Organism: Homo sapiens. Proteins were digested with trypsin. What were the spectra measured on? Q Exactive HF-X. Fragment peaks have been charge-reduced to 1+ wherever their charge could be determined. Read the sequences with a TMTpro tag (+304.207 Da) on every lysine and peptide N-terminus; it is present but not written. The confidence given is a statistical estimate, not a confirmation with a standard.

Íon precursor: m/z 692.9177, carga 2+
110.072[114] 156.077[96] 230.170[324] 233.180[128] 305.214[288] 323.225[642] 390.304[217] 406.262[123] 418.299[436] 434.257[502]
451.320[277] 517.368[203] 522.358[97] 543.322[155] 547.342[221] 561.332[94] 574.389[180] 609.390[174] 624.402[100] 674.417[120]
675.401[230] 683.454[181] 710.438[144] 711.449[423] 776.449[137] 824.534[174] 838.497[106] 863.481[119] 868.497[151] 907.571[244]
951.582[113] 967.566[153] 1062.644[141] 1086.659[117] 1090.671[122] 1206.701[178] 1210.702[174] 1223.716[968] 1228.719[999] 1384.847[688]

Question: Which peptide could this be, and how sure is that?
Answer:
1. EIQTSAK [0.99]

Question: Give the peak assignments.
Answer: 305.214 = tag ion | 406.262 = a1 | 434.257 = b1 | 451.320 = y1 | 522.358 = y2 | 547.342 = b2 | 609.390 = y3 | 675.401 = b3 | 710.438 = y4 | 776.449 = b4 | 838.497 = y5 | 863.481 = b5 | 951.582 = y6

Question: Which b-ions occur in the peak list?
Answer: b1, b2, b3, b4 and b5.

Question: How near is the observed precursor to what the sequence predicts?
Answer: -0.7 ppm, based on a calculated m/z of 692.9182.

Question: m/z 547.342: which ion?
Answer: Ion b2 is the peak at m/z 547.342: the first 2 residues (EI), charge 1+.